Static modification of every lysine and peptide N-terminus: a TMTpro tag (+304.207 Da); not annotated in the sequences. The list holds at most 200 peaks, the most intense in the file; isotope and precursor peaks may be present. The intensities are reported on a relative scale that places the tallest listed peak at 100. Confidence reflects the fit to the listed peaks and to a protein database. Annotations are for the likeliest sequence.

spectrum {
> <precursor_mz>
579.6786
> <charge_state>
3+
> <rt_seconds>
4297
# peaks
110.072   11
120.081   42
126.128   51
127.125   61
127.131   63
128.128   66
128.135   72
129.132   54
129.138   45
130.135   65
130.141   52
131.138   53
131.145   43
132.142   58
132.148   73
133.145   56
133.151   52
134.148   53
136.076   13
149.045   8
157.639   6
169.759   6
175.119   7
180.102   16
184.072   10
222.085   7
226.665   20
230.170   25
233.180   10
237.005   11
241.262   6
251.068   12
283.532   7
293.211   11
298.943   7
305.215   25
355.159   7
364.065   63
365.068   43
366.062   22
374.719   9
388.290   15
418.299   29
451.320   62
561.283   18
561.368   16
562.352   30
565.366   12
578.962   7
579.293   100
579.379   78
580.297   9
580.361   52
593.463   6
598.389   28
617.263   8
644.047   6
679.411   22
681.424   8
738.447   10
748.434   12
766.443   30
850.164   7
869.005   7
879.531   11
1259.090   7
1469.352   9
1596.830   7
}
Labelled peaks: y1 +K (451.320) | y2 +F (598.389) | b1 +I (418.299) | b2 +F (565.366) | b3 +N (679.411) | b4 +S (766.443) | b5 +I (879.531) | y3-CH4SO (681.424) | b4-H2O (748.434) | a4 (738.447) | F immonium (120.081) | tag ion (305.215) | tag reporter (126.128) | tag reporter (127.125) | tag reporter (127.131) | tag reporter (128.128) | tag reporter (128.135) | tag reporter (129.132) | tag reporter (129.138) | tag reporter (130.135) | tag reporter (130.141) | tag reporter (131.138) | tag reporter (131.145) | tag reporter (132.142) | tag reporter (132.148) | tag reporter (133.145) | tag reporter (133.151) | tag reporter (134.148)
Sequences that fit:
- IFNSILM[Oxidation]FK, 99%
PTMs: oxidation on M7 | Theoretical neutral mass: 1736.0192 Da | Matched intensity: 63% | Backbone bonds with an ion: 7 of 8 | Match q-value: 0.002 | Protein: Lethal(3)malignant brain tumor-like protein 3 (L3MBTL3, Q96JM7) | Taxon: Homo sapiens | Neutral mass: 1736.014 Da | Order not fixed by the main ion series: L6-M7

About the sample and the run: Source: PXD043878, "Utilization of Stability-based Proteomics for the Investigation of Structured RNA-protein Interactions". The sample is from Homo sapiens. Sample details: strain: LNCaP; material: nuclear lysate. Digest: trypsin. Spectra were acquired by HCD fragmentation; the instrument was Orbitrap Exploris 480.